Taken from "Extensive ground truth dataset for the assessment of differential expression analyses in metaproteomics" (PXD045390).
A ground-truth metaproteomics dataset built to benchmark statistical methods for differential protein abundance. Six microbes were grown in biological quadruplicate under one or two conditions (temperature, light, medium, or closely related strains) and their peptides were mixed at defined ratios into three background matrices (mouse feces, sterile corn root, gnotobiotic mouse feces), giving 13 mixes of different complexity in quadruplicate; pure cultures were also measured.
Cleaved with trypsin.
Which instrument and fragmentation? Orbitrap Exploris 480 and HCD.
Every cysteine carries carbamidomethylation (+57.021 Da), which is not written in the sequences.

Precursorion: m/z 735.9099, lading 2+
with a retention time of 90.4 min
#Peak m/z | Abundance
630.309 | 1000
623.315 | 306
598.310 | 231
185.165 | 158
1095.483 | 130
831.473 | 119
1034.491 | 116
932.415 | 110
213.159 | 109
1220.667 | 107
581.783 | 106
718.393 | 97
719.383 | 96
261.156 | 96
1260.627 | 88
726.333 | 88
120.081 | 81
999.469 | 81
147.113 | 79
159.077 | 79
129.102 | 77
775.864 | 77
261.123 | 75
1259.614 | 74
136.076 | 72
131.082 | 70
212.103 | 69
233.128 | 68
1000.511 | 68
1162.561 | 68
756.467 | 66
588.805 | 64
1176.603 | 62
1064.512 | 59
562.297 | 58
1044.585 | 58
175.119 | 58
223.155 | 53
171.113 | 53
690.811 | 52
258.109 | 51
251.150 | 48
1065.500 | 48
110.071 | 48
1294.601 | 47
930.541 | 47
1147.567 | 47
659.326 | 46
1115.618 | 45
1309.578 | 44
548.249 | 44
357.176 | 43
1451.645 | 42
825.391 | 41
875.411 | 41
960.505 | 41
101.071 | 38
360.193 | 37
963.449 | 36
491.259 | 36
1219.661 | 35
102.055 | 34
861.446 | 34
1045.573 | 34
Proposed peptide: LGGQANVLGVAGTWK (prob. 99%)
PTMs: none
Explained intensity: 18%
Backbone bonds with an ion: 9 of 14
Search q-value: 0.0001
Order taken from the database: L1-G2, G3-Q4, G9-V10, G12-W14
Fragment ions: 101.071 immonium Q, 129.102 y1-H2O, 147.113 y1, 171.113 b2, 491.259 y4, 562.297 y5, 623.315 b7-NH3, 718.393 y7, 831.473 y8, 930.541 y9, 1044.585 y10, 1115.618 y11